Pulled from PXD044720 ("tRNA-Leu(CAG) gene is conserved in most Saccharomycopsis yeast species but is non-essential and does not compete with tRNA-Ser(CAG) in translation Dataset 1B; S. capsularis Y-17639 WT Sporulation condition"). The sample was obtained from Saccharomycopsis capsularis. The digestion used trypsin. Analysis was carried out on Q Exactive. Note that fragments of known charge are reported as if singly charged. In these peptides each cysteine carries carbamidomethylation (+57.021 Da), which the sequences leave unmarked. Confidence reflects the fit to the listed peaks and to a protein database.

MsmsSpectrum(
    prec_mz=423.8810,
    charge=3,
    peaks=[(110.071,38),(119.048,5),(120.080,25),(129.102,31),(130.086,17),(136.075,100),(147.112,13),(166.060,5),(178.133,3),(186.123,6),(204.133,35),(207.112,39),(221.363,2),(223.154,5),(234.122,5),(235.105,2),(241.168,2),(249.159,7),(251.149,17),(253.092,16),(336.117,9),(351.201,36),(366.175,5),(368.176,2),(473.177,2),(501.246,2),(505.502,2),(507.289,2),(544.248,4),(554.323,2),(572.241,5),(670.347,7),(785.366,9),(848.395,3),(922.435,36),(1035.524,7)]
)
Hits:
- AYLHDYGVFGK (confident)
Monoisotopic mass: 1268.6190 Da
Precursor mass error: +1.7 ppm
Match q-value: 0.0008
Protein: Mitochondrial 37S ribosomal protein (DASC09_001830, A0AAV5QDM7)
Neutral mass: 1268.621 Da
Order not fixed by the main ion series: A1-Y2, H4-D5, G7-V8
Matched peaks:
y1+ 147.112
y2+ 204.133
y3+ 351.201
y5+ 507.289
y6+ 670.347
y8+ 922.435
y9+ 1035.524
b2+ 235.105
y1-H2O+ 129.102
y1-NH3+ 130.086
y2-H2O+ 186.123
b4-H2O++ 234.122
a2+ 207.112
int(LH-CO) 223.154
int(LH) 251.149
int(HD) 253.092
int(DYG) 336.117
int(LHD) 366.175
int(HDYG) 473.177
H immonium 110.071
F immonium 120.080
Y immonium 136.075